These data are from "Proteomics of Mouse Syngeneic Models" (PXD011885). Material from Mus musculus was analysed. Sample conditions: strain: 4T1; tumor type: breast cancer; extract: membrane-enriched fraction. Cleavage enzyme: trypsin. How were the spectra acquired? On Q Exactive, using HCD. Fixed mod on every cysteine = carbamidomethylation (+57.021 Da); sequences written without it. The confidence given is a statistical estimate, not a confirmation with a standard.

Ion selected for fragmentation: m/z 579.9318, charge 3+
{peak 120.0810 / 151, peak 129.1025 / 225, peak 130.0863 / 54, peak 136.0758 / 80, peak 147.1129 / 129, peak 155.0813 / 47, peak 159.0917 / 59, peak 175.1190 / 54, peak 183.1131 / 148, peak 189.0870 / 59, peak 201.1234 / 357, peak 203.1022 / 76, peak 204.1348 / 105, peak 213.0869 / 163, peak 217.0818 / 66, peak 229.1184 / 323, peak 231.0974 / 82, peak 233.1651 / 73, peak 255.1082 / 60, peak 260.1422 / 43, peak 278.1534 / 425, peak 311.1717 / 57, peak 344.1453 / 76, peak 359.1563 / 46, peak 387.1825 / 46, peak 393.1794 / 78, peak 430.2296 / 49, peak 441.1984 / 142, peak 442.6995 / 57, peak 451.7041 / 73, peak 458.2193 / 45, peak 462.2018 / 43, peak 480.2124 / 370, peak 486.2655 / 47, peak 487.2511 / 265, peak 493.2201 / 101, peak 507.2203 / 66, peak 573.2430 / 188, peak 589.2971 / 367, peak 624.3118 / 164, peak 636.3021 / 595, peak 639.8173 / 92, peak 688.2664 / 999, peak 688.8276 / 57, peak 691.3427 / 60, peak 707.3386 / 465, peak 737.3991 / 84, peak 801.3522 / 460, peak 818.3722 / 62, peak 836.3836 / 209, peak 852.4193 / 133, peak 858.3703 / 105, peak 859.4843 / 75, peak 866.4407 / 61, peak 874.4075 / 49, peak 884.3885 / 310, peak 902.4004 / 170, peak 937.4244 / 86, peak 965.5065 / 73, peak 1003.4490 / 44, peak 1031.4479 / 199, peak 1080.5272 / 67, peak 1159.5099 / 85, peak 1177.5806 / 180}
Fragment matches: [(147.1129, "y1"), (278.1534, "y2"), (393.1794, "y3"), (480.2124, "y4"), (636.3021, "y6"), (707.3386, "y7"), (836.3836, "y8"), (937.4244, "y9"), (458.2193, "b3"), (573.2430, "b4"), (688.2664, "b5"), (801.3522, "b6"), (902.4004, "b7"), (451.7041, "b7++"), (1031.4479, "b8"), (1159.5099, "b10"), (129.1025, "y1-H2O"), (130.0863, "y1-NH3"), (260.1422, "y2-H2O"), (462.2018, "y4-H2O"), (818.3722, "y8-H2O"), (255.1082, "b2-NH3"), (884.3885, "b7-H2O"), (442.6995, "b7-H2O++"), (507.2203, "b8-H2O++"), (874.4075, "a7"), (1003.4490, "a8"), (201.1234, "int. DL-CO"), (203.1022, "int. TE-CO"), (213.0869, "int. TE-H2O"), (229.1184, "int. DL"), (231.0974, "int. TE"), (344.1453, "int. DDL"), (359.1563, "int. TEAG"), (159.0917, "imm(W)")]
Interpretation: DRWDDLTEAGVSDMK
Probability correct: 0.99
Calculated mass: 1736.7676 Da
Error: +3.5 ppm
Intensity explained: 69%
Backbone bonds with an ion: 12 of 14